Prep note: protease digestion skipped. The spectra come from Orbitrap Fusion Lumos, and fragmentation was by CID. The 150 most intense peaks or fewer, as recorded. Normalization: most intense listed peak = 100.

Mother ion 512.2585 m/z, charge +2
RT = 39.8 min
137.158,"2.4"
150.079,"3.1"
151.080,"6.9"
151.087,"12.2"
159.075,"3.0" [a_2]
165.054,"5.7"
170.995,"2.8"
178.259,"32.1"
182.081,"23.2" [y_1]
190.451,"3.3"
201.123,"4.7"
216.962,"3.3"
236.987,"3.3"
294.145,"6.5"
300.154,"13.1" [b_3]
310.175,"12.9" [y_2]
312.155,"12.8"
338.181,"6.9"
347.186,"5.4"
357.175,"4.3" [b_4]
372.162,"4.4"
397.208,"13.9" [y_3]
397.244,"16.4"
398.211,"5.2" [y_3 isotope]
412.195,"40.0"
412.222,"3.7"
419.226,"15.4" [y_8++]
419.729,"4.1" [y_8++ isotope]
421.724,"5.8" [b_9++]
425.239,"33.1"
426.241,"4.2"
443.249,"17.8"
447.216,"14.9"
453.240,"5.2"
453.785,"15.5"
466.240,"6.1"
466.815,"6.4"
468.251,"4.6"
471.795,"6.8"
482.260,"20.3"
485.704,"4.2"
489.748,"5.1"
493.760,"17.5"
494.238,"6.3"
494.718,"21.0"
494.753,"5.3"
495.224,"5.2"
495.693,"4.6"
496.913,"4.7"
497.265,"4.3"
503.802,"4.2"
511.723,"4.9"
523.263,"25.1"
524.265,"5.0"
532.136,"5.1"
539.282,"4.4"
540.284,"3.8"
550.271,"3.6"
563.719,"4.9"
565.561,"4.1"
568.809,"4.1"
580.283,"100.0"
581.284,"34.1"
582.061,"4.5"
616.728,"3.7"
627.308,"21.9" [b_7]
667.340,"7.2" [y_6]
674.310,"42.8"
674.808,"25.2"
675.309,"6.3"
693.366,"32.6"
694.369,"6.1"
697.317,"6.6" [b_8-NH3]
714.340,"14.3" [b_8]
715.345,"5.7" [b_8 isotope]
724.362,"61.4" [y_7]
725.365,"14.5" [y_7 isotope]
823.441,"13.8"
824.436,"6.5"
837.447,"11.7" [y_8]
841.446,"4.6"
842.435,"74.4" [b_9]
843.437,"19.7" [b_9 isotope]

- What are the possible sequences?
    DAIGGNVSKY | 99%
Probably co-isolated: ETVLGGQRY [z=2] - 338.181 y_2, 443.249 b_4, 466.240 y_3, 523.263 y_4, 580.283 y_5, 693.366 y_6, 841.446 b_8